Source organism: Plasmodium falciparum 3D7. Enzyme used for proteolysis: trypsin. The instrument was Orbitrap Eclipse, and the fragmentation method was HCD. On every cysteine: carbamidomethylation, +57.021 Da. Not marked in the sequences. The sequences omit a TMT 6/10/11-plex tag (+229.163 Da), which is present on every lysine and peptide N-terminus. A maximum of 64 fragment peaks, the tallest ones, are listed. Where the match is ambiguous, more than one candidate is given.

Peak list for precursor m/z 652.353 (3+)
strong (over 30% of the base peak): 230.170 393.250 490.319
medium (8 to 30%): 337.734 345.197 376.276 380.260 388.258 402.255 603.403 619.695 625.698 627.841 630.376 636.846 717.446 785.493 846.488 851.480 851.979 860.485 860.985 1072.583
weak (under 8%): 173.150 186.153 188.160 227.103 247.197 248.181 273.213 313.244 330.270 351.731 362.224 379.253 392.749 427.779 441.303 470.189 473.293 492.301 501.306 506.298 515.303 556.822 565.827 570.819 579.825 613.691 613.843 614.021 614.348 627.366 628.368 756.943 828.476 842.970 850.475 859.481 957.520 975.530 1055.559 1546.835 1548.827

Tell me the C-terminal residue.
Lysine (K)

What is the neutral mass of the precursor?
1954.037 Da, from (m/z − 1.00728) × 3.

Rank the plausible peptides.
  DKT[Phospho]PEENINK (0.99)

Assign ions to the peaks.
[(227.103, "int(PE)"), (230.170, "cleaved tag"), (345.197, "b1"), (351.731, "b2^2"), (376.276, "y1"), (393.250, "b3-H3PO4^2"), (470.189, "int(PEEN)"), (473.293, "y2-NH3"), (490.319, "y2"), (506.298, "b5-H3PO4^2"), (570.819, "b6-H3PO4^2"), (603.403, "y3"), (619.695, "parent-H3PO4^3"), (627.841, "b7-H3PO4^2"), (717.446, "y4"), (756.943, "y9-H3PO4^2"), (785.493, "b3-H3PO4"), (828.476, "y5-H2O"), (846.488, "y5"), (957.520, "y6-H2O"), (975.530, "y6"), (1055.559, "y7-NH3"), (1072.583, "y7")]